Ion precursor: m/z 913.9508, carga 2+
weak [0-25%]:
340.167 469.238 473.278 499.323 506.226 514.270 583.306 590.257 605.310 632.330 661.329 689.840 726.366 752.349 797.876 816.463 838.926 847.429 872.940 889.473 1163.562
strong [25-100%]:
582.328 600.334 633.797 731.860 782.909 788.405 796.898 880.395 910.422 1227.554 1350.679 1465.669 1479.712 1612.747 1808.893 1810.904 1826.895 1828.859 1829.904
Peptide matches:
  TISANIGM[Oxidation]LGTM[Oxidation]KEITD (prob. 99%)
Modified residues: oxidation on M8 and oxidation on M12 | Molecular formula: C75H131N19O29S2 | Theoretical neutral mass: 1825.8802 Da | Precursor mass error: +3.8 ppm | Backbone bonds with an ion: 9 of 16 | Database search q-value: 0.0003 | Precursor neutral mass: 1825.887 Da | Order not shown by the fragments: T1-I2, S3-I6, G7-L9, G10-T11
Peak identities: 469.24 b5-H2O; 506.23 int TM[Oxidation]KE; 582.33 b6-H2O; 583.31 b6-NH3; 600.33 b6; 605.31 y5; 731.86 b14-NH3^2+; 752.35 y6; 796.90 b15^2+; 797.88 y15-H2O^2+; 838.93 b16-NH3^2+; 847.43 b16^2+; 910.42 y8; 1163.56 y11-CH4SO; 1227.55 y11; 1350.68 b13; 1479.71 b14; 1612.75 y15

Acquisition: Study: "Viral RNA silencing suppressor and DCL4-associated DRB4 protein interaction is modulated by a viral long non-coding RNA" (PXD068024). The sample was prepared from Nicotiana benthamiana. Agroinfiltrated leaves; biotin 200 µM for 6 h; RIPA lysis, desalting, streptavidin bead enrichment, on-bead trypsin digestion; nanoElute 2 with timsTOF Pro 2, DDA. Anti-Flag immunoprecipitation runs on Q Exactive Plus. Conditions of this sample: material: leaf; treatment: TurboID-EYFP-p14 (bait); extract: streptavidin enrichment of biotinylated proteins; dose: 200 µM biotin; time: 40 h post-infiltration plus 6 h biotin; method: timsTOF Pro 2, DDA. Proteolytic enzyme: trypsin.